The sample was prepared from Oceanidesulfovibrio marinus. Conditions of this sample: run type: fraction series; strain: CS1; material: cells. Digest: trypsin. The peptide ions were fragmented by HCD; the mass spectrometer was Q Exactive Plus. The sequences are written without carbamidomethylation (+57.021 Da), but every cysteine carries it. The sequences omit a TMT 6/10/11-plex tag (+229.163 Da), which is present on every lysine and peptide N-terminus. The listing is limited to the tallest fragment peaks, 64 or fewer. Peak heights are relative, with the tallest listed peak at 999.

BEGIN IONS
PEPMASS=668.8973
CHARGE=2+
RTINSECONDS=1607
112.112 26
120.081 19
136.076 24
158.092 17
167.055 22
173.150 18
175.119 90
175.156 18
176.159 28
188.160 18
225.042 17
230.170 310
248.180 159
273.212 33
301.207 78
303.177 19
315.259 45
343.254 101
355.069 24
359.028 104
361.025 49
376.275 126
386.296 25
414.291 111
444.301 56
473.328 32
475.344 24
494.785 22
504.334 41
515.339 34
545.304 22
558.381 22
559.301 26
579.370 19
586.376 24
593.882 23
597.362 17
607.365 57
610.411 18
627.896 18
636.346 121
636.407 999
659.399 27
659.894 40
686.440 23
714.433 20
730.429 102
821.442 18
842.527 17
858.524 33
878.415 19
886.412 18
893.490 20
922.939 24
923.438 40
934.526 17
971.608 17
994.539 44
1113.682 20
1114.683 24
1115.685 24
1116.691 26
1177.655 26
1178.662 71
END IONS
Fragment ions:
230.170 → tag ion
376.275 → y1
730.429 → y4
343.254 → b1
607.365 → b3
444.301 → b2
315.259 → a1
994.539 → y6
504.334 → y2
659.894 → prec-18^2
136.076 → Imm-Y
893.490 → y5
579.370 → a3
Peptide call: LTYPEQK (0.98)
Modifications: only the fixed ones
Formula: C56[13C]8H103N11[15N]2O17
Calculated monoisotopic mass: 1335.7804 Da
Mass error: -0.3 ppm
Share of listed intensity explained: 26%
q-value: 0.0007
Measured neutral mass: 1335.780 Da